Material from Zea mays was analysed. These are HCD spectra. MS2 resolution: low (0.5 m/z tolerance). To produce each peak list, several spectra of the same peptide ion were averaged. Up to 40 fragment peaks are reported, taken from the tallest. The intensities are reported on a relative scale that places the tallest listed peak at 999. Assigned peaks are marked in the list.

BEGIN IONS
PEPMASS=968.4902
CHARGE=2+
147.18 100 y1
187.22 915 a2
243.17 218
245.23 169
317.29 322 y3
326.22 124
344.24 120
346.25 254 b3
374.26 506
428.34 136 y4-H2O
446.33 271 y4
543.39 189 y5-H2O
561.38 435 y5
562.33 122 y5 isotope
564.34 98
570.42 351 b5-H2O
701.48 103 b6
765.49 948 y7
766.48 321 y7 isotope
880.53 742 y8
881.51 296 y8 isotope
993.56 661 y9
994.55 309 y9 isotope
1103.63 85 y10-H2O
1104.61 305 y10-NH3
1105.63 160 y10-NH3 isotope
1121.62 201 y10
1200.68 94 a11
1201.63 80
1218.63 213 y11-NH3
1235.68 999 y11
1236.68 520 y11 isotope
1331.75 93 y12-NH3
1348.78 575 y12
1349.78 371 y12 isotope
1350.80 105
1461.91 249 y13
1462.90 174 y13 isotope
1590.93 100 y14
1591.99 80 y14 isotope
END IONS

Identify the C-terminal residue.
It is lysine (K).

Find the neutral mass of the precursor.
From (m/z − 1.00728) × 2 we get 1934.966 Da.

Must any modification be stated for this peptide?
No, none to report.

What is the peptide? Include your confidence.
TLMELLNQLDGFDELGK
Confidence: almost certain

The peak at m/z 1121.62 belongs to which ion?
m/z 1121.62 is y10: the last 10 residues (QLDGFDELGK), charge 1+.